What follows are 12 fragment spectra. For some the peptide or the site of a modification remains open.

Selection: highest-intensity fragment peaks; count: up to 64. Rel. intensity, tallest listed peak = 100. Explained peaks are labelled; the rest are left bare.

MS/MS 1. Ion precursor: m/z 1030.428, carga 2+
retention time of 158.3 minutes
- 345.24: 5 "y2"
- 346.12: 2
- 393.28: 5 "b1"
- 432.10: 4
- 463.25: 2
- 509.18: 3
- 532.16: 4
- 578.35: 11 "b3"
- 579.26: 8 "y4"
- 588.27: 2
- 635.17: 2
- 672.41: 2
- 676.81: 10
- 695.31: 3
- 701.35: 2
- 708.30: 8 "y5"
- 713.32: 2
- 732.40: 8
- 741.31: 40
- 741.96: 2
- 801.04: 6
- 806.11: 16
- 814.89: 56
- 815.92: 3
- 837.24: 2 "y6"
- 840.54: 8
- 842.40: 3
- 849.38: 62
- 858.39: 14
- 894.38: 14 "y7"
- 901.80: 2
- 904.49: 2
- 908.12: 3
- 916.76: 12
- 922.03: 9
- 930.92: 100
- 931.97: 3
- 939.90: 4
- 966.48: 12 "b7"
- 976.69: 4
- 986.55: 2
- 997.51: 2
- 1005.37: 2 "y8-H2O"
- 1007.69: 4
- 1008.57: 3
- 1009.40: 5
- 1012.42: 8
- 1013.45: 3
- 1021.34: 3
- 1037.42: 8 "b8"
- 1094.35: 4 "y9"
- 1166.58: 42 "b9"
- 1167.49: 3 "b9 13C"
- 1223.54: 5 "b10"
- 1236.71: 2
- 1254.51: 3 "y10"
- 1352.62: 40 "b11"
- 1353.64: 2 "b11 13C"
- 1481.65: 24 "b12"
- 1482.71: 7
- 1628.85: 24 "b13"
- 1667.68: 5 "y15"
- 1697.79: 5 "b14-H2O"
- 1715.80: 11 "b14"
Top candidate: [+229.1629]-YGQGGNC[+57.0215]AEGEEFSYY
ID confidence: firm
PTMs: a TMT 6/10/11-plex tag on the N-terminus and carbamidomethylation on C7; Specificity: one end was not made by the enzyme

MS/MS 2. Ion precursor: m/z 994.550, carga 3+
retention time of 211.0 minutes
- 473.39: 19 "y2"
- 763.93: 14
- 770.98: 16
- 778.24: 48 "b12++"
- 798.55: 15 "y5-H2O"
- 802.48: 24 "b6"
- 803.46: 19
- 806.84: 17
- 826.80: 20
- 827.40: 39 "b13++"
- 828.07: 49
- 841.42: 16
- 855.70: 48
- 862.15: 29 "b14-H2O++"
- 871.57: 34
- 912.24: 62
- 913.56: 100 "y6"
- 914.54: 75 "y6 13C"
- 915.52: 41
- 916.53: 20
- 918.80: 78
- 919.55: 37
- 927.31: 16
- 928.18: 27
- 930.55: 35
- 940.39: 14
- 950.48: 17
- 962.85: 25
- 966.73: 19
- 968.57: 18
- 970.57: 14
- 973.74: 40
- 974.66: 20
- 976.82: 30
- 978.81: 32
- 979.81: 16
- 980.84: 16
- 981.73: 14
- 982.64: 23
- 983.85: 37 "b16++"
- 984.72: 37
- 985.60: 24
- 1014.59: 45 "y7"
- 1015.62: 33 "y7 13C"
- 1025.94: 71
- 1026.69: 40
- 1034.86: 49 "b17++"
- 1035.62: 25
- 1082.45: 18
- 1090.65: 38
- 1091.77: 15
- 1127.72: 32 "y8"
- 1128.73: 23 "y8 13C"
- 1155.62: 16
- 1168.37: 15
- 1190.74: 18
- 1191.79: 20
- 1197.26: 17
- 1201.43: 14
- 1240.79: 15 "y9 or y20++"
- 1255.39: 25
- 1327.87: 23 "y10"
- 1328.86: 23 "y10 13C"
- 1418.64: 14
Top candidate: [+229.1629]-IASVSDIPEEFHVSLLTPTQNPK[+229.1629] isolated at M+1
ID confidence: firm
PTMs: a TMT 6/10/11-plex tag on the N-terminus and a TMT 6/10/11-plex tag on K23

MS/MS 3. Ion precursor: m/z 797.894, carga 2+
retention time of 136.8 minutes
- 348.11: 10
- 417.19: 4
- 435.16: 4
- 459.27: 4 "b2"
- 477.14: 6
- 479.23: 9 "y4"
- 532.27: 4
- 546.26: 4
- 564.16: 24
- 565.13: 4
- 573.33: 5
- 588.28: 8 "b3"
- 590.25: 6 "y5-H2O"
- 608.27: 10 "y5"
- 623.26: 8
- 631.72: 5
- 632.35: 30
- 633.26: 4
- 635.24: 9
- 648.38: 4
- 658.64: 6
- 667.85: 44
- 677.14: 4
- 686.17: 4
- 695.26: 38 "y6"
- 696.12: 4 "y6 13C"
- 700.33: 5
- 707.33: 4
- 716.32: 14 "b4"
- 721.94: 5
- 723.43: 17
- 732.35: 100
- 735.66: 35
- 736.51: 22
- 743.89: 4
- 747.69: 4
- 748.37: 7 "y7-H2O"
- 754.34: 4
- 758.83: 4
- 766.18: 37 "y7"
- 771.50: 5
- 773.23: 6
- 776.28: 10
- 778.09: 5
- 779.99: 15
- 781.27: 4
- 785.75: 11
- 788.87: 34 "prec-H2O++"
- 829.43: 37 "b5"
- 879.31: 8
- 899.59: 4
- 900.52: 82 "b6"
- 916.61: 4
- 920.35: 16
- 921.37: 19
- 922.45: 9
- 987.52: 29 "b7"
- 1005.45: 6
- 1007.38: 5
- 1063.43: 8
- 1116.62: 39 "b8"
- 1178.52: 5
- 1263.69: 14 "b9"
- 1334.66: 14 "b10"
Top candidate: [+229.1629]-TQEQLASEM[+15.9949]AEL
ID confidence: firm
PTMs: a TMT 6/10/11-plex tag on the N-terminus and oxidation on M9; Specificity: one end was not made by the enzyme

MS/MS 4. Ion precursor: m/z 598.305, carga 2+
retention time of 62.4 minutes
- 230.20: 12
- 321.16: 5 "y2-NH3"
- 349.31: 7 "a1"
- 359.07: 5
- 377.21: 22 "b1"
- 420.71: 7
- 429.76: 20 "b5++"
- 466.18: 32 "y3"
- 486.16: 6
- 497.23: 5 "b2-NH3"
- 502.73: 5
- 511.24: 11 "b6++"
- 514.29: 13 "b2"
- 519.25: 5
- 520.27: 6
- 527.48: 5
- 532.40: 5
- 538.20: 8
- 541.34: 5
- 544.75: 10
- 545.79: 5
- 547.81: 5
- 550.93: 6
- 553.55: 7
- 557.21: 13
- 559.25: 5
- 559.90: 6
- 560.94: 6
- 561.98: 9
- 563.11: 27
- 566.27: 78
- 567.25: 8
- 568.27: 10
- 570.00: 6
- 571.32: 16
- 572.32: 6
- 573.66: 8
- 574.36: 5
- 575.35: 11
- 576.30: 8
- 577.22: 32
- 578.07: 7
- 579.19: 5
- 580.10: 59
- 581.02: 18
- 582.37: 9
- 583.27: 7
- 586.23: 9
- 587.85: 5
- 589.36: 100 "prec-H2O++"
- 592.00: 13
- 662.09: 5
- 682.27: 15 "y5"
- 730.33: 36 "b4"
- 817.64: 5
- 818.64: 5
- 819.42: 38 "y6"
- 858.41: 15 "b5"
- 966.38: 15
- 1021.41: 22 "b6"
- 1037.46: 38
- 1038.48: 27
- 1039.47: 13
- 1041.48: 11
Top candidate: [+229.1629]-FHSEQYR
ID confidence: good
PTMs: a TMT 6/10/11-plex tag on the N-terminus; Specificity: one end was not made by the enzyme

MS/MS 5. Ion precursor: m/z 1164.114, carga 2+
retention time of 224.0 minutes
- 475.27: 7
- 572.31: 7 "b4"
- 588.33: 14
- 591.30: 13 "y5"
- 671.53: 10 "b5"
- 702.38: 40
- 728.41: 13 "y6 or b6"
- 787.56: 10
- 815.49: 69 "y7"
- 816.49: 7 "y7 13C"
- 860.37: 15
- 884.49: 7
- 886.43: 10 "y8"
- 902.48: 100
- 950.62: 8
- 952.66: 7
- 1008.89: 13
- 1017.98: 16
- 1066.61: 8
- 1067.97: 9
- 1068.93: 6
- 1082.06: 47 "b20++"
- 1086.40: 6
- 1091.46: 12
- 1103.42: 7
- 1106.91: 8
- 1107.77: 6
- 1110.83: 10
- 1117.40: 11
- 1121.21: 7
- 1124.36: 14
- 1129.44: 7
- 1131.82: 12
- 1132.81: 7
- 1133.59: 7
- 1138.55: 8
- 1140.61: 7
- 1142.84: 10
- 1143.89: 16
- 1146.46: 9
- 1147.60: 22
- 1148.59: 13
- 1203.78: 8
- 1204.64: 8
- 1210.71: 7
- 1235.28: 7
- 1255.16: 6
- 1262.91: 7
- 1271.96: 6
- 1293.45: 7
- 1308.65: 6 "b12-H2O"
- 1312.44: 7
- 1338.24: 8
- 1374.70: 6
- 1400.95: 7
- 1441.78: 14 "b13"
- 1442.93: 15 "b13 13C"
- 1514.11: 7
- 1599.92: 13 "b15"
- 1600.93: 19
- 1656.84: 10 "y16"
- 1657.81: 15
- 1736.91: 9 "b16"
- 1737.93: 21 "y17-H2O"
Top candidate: [+229.1629]-AVATVGPISVAMDASHPSLQF
ID confidence: firm
PTMs: a TMT 6/10/11-plex tag on the N-terminus; Specificity: one end was not made by the enzyme

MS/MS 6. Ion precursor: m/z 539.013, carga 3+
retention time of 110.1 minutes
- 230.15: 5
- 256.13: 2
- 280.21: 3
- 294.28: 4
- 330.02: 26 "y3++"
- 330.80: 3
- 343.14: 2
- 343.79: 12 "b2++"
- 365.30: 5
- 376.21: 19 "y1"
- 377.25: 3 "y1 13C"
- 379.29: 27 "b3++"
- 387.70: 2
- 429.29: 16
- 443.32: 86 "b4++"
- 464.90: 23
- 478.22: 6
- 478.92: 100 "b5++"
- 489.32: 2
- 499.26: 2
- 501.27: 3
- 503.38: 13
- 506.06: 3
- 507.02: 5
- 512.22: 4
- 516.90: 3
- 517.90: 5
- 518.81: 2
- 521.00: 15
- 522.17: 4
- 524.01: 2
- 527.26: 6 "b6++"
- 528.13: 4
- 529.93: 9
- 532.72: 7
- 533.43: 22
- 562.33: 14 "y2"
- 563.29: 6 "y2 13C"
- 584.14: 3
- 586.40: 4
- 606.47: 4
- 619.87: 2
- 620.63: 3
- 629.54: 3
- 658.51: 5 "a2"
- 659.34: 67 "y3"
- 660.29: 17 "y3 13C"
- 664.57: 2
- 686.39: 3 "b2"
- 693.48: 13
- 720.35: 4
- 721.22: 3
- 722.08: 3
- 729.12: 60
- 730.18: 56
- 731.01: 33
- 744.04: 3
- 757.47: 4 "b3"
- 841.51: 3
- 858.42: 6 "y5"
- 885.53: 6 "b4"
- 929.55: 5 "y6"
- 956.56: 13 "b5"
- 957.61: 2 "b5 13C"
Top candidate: [+229.1629]-K[+229.1629]VAQAPWK[+229.1629]
ID confidence: firm
PTMs: a TMT 6/10/11-plex tag on the N-terminus, a TMT 6/10/11-plex tag on K1 and a TMT 6/10/11-plex tag on K8; Specificity: one end was not made by the enzyme

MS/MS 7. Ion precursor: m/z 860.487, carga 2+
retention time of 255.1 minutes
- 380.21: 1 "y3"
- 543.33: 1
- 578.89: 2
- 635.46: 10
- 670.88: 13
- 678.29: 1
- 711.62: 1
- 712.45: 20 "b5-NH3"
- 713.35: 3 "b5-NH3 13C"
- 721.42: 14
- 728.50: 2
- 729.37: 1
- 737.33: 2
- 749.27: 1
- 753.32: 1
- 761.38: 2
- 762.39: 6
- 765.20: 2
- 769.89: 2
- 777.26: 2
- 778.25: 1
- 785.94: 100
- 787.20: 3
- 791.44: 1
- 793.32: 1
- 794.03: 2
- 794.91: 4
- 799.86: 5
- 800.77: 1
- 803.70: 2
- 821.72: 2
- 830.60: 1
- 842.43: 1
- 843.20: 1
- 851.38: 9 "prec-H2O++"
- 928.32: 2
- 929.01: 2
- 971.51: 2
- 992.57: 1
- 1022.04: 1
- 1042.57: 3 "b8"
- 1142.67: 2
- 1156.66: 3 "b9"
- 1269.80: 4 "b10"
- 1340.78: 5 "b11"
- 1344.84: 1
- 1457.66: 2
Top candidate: [+229.1629]-LGTVEELANLATFL
ID confidence: good
PTMs: a TMT 6/10/11-plex tag on the N-terminus; Specificity: one end was not made by the enzyme

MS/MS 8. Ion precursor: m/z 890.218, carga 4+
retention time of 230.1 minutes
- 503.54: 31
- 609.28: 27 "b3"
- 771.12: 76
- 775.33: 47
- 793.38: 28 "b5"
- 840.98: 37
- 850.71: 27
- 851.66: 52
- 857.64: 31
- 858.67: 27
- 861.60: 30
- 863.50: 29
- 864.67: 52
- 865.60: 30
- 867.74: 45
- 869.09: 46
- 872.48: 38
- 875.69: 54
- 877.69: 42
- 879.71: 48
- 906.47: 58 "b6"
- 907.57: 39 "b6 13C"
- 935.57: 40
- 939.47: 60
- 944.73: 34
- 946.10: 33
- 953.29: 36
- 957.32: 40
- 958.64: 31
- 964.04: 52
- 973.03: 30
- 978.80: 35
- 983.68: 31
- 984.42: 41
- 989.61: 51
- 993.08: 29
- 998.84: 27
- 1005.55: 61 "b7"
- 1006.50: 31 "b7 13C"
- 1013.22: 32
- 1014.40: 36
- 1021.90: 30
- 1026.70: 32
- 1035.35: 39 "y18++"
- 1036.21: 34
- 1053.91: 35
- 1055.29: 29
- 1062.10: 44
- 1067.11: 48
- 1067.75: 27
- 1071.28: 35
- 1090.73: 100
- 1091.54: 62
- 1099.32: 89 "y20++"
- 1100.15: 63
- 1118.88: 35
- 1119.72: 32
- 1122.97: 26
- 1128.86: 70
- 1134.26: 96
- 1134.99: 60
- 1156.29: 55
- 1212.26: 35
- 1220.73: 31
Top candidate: [+229.1629]-EYSPSLVLELGAYC[+57.0215]GYSAVRMARLLQPGAR isolated at M+1
ID confidence: tentative

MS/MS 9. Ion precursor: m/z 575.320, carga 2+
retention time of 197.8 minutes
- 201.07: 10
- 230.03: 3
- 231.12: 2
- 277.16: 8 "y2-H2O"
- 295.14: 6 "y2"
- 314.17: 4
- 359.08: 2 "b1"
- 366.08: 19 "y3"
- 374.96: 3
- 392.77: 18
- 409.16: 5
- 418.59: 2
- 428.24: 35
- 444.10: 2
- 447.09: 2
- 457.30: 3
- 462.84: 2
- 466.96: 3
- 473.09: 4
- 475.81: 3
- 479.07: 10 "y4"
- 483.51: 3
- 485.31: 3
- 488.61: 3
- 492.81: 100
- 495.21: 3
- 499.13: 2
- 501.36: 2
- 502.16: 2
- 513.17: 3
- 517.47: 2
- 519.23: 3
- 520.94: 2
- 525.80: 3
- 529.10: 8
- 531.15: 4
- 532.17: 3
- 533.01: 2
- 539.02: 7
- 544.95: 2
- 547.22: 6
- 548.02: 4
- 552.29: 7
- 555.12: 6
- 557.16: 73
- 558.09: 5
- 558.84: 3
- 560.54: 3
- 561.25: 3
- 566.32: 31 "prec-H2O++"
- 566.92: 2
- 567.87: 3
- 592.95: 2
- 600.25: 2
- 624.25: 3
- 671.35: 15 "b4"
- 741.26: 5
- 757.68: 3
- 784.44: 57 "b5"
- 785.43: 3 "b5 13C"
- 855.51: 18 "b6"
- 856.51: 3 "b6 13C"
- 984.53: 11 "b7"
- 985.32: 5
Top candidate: [+229.1629]-EQLAIAEF
ID confidence: firm
PTMs: a TMT 6/10/11-plex tag on the N-terminus; Specificity: one end was not made by the enzyme

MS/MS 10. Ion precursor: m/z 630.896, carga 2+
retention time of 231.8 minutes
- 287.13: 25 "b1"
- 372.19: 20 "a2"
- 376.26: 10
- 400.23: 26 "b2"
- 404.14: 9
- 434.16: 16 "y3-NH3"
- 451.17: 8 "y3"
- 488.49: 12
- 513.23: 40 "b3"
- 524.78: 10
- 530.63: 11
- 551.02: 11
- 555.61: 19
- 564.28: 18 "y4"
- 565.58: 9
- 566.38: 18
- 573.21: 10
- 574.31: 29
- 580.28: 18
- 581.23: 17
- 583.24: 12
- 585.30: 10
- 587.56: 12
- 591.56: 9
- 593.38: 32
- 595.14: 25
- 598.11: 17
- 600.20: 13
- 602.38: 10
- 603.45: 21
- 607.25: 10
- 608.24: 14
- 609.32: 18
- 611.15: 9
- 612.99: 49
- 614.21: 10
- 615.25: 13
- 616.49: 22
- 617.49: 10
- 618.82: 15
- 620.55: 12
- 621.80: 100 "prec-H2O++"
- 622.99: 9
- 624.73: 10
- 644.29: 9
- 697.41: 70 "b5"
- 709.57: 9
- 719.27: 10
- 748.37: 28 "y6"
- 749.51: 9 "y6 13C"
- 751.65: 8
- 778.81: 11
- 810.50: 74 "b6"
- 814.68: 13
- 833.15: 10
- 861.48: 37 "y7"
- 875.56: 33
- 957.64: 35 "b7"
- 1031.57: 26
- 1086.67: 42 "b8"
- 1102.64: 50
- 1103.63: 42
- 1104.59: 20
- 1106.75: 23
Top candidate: [+229.1629]-GILLALFER
ID confidence: firm
PTMs: a TMT 6/10/11-plex tag on the N-terminus; Specificity: one end was not made by the enzyme

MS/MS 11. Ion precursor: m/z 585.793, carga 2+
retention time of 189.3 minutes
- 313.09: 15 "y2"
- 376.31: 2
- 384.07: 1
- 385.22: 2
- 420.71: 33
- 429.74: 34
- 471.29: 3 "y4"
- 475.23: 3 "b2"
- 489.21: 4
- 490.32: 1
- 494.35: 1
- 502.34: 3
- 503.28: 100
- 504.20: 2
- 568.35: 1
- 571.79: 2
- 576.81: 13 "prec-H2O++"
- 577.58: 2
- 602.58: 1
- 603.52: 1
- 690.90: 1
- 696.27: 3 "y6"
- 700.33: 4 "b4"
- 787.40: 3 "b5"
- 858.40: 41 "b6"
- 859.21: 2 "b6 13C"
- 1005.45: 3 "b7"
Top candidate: [+229.1629]-MNPQSAFF
ID confidence: firm
PTMs: a TMT 6/10/11-plex tag on the N-terminus; Specificity: one end was not made by the enzyme

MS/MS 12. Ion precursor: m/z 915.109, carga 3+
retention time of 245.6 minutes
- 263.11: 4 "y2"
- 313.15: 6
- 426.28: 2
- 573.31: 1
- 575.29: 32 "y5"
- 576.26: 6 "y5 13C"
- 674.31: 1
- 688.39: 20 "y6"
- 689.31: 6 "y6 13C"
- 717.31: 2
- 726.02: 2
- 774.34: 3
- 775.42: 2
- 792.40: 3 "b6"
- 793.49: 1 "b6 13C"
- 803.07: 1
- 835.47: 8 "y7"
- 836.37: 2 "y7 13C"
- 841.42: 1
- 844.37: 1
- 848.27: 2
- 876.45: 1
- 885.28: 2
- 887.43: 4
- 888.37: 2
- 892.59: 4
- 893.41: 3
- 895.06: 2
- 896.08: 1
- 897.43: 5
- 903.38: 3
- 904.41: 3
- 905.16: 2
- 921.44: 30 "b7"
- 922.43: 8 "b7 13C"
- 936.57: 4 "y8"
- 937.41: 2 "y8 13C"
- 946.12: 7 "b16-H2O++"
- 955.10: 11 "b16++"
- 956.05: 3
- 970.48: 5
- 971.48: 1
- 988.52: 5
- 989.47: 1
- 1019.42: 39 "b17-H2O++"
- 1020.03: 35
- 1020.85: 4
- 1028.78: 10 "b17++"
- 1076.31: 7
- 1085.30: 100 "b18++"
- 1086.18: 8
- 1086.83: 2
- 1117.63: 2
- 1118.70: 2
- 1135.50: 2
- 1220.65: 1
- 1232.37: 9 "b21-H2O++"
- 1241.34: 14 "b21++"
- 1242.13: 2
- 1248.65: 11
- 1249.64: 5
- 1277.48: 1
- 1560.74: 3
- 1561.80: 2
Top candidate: [+229.1629]-TGSESTEPPSTFDELTFIPSQPF
ID confidence: good
PTMs: a TMT 6/10/11-plex tag on the N-terminus; Specificity: one end was not made by the enzyme

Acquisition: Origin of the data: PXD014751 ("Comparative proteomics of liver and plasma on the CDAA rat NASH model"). The sample derives from Rattus norvegicus. The sample: strain: Han Wistar (RjHan:WI); time: 12 weeks on diet; diet: CDAA and CSAA animals mixed in one TMT plex. The digestion used trypsin. Fragmentation by CID; spectra measured on Orbitrap Fusion Lumos. Fragments were measured at unit resolution, so match them within 0.5 m/z.